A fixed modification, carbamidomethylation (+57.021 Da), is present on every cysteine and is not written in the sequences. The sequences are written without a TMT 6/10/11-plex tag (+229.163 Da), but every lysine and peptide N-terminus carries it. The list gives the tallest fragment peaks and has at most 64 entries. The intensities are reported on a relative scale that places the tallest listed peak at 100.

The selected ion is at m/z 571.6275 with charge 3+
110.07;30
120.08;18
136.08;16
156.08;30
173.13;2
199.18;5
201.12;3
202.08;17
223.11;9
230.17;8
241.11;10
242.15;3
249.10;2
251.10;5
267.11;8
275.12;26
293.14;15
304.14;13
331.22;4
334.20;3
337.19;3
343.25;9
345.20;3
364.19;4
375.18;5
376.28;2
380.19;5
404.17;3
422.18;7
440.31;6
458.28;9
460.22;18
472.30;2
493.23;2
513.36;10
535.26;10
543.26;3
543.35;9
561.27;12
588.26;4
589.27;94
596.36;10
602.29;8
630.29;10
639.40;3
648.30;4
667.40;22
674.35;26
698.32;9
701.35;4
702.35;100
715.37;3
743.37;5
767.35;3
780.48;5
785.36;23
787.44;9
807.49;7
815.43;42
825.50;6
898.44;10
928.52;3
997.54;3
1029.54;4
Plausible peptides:
#1 DDEIIISYLEHH: 99%
Modified residues: only the fixed ones
Monoisotopic mass: 1711.8620 Da
Share of listed intensity explained: 71%
Bonds covered: 11 of 11
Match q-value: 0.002
Ion assignments: imm H 110.07 | imm Y 136.08 | y1 156.08 | int. IS-CO 173.13 | int. IS 201.12 | int. SY-CO 223.11 | intact tag 230.17 | int. EH-H2O 249.10 | int. SY 251.10 | int. EH 267.11 | y2-H2O 275.12 | y2 293.14 | b1 345.20 | int. ISY 364.19 | int. LEH 380.19 | y3-H2O 404.17 | y3 422.18 | b2 460.22 | int. SYLE 493.23 | y4 535.26 | int. YLEH 543.26 | a3 561.27 | b3 589.27 | a4 674.35 | y5 698.32 | b4 702.35 | y6-H2O 767.35 | y6 785.36 | a5 787.44 | b5 815.43 | y7 898.44 | b6 928.52 | b7-H2O 997.54

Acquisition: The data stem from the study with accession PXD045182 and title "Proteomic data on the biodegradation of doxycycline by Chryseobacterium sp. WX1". The sample material stems from Chryseobacterium sp. P567. The sample: strain: WX1; material: cells; time: 24 h; medium: doxycycline degradation medium. The proteins underwent trypsin digestion. Note that the data were acquired on Orbitrap Exploris 480 with HCD fragmentation.